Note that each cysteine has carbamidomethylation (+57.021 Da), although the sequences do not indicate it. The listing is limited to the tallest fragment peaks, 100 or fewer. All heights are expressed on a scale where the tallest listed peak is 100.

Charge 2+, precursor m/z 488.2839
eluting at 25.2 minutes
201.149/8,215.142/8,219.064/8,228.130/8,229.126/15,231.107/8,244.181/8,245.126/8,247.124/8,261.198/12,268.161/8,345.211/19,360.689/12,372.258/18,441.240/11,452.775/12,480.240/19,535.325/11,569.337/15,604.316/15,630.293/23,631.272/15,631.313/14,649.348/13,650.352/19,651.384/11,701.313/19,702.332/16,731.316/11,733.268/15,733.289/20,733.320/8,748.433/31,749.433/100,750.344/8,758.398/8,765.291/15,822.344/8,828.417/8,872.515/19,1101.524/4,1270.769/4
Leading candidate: NIVNYKPK
Assignment confidence: 85%
PTMs: none
Theoretical neutral mass: 974.5549 Da
Share of listed intensity explained: 17%
Bond coverage: 3 of 7
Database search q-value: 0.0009
Measured neutral mass: 974.553 Da
Order not shown by the fragments: N1-I2, V3-N4, K6-K8
Assignments: y3 = 372.258, y4 = 535.325, y4^2 = 268.161, y6 = 748.433, b2 = 228.130, b4 = 441.240, b5 = 604.316

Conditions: Derived from Oncorhynchus mykiss. Experimental condition: material: posterior intestinal mucosa; treatment: mock exposure (sterile tryptic soya broth); time: 3 days post exposure; extract: FASP tryptic digest. The enzyme used for digestion was trypsin. MS/MS acquired on TripleTOF 5600.